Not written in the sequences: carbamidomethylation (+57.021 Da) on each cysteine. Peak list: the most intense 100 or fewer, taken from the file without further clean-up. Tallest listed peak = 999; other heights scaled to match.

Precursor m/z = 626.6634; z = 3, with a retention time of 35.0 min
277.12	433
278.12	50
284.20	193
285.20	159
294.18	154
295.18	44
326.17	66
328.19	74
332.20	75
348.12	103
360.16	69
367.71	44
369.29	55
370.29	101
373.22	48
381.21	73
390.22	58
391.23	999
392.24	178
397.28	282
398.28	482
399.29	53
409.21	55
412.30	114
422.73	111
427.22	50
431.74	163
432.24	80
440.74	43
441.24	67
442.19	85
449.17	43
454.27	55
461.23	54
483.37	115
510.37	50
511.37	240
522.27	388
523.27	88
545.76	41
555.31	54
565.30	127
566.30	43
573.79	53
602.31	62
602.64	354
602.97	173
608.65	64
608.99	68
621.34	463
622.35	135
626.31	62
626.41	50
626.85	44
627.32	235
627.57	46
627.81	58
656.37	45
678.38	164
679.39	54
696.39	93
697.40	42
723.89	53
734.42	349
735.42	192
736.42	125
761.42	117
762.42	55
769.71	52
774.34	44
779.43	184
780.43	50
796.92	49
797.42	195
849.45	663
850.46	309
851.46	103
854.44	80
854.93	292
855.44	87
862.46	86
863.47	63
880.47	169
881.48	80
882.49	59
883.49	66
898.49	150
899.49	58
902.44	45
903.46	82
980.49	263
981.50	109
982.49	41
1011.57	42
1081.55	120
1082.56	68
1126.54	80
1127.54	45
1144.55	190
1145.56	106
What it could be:
1. ELKPDLTTMDIVMPFK (99%)
PTMs: none | Formula: C85H140N18O25S2 | Calculated monoisotopic mass: 1876.9678 Da | Mass error: +0.3 ppm | Matched intensity: 53% | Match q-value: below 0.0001 | Protein: Fibril biogenesis regulator DifD (difD, Q1CXR3) | Residues: 45-60 | Taxon: Myxococcus xanthus | Precursor neutral mass: 1876.968 Da
Peaks accounted for:
mz,ion
294.18,y2
295.18,y2 M+1
326.17,int. PDL
328.19,int. DIV
348.12,int. TMD
360.16,int. MDI
367.71,y6++
373.22,y3-H2O
390.22,b7-H2O++
391.23,y3
392.24,y3 M+1
427.22,int. PDLT
440.74,b8-H2O++
449.17,int. TTMD
454.27,int. LKPD
522.27,y4
523.27,y4 M+1
565.30,b5-H2O
566.30,b5-H2O M+1
621.34,y5
622.35,y5 M+1
678.38,b6-H2O
679.39,b6-H2O M+1
696.39,b6
697.40,b6 M+1
734.42,y6
779.43,b7-H2O
780.43,b7-H2O M+1
849.45,y7
850.46,y7 M+1
851.46,y7 M+2
880.47,b8-H2O
881.48,b8-H2O M+1
882.49,b8-H2O M+2
883.49,b8-H2O M+3
898.49,b8
899.49,b8 M+1
980.49,y8
981.50,y8 M+1
982.49,y8 M+2
1081.55,y9
1082.56,y9 M+1
1126.54,b10-H2O
1127.54,b10-H2O M+1
1144.55,b10
1145.56,b10 M+1

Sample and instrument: The sample analysed here came from Myxococcus xanthus DK 1622. Sample conditions: strain: DK1622 background; material: cells. Enzymatic digestion was performed using trypsin. Run on Orbitrap Exploris 480, fragmented with HCD.